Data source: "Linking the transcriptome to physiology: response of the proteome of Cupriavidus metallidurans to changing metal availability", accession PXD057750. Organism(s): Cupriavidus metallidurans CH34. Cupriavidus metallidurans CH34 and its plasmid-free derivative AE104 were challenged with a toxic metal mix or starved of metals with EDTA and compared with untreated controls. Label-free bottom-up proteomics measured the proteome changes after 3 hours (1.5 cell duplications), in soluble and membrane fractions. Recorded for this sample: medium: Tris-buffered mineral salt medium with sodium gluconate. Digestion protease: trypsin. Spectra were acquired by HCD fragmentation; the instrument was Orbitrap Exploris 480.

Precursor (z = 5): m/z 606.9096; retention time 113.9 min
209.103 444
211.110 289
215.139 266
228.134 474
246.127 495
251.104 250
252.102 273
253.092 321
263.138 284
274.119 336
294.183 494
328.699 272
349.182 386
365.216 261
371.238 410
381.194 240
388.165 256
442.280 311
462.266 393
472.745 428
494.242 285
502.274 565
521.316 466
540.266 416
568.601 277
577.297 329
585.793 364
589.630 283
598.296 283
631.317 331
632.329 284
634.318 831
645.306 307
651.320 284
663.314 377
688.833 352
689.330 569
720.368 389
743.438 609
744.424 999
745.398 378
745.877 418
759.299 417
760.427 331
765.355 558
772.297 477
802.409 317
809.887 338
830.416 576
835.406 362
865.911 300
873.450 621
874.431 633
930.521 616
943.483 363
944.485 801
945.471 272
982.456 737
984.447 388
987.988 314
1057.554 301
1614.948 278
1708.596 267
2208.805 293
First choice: LAKAHYVC[Carbamidomethyl]LNIEC[Carbamidomethyl]GKDTLAELEHAFK
Certainty: 90%
Molecular formula: C134H212N36O40S2
Precursor error: +0.4 ppm
Explained intensity: 29%
Bond coverage: 12 of 25
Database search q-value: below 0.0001
Protein's organism: Cupriavidus metallidurans
Measured neutral mass: 3029.512 Da
Order not shown by the fragments: L1-H5, Y6-C8, N10-I11, C13-T17, E20-L21, F25-K26
Peaks accounted for: 294.183 [y2+], 365.216 [y3+], 502.274 [y4+], 631.317 [y5+], 211.110 [y5+++], 873.450 [y7+], 944.485 [y8+], 472.745 [y8++], 1057.554 [y9+], 809.887 [y14++], 540.266 [y14+++], 874.431 [y15++], 987.988 [y17++], 521.316 [b5+], 943.483 [b8+], 865.911 [y15-NH3++], 577.297 [b10-NH3++], 388.165 [int(C[Carbamidomethyl]LN)]